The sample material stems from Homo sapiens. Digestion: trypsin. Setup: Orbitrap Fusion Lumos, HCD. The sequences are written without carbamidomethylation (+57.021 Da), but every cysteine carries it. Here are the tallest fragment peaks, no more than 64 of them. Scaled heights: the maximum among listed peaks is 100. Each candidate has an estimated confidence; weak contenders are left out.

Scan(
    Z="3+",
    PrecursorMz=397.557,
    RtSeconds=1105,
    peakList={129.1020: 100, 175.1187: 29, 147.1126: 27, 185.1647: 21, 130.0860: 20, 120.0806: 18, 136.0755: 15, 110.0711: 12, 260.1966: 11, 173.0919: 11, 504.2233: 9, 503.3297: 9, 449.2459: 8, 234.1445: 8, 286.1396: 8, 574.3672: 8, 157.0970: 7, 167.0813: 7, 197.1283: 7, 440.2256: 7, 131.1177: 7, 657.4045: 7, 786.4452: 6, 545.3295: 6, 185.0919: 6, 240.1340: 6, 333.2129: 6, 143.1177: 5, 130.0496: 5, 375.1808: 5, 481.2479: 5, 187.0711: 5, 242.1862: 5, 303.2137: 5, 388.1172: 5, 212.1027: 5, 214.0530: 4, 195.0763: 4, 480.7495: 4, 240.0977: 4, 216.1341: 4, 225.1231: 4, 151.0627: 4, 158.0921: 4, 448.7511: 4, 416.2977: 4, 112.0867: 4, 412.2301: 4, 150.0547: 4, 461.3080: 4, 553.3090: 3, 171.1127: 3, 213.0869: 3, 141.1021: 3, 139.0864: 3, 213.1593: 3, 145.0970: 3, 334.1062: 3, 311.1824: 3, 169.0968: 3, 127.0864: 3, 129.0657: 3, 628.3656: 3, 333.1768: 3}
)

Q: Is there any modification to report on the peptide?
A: Yes, oxidation on M5.

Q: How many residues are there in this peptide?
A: Residue count: 10.

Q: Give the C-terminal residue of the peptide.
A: It is arginine (R).

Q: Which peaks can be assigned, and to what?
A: imm(R-NH3) (112.09) | y1-NH3 (158.09) | y1 (175.12) | a2 (185.16) | b2 (213.16) | y2 (303.21) | y3 (416.30) | y8-H2O++ (480.75) | y8-H2O++ M+1 (481.25) | y4 (503.33) | y5 (574.37) | y6-CH4SO (657.40) | y7-CH4SO (786.45)

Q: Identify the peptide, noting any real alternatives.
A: VLQEM(+15.99)ASLKR
Confidence: confident

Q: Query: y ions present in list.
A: y1, y2, y3, y4 and y5.

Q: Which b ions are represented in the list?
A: b2.

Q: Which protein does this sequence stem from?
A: Putative ATP-dependent RNA helicase DHX57 (DHX57, Q6P158), residues 1155 to 1164.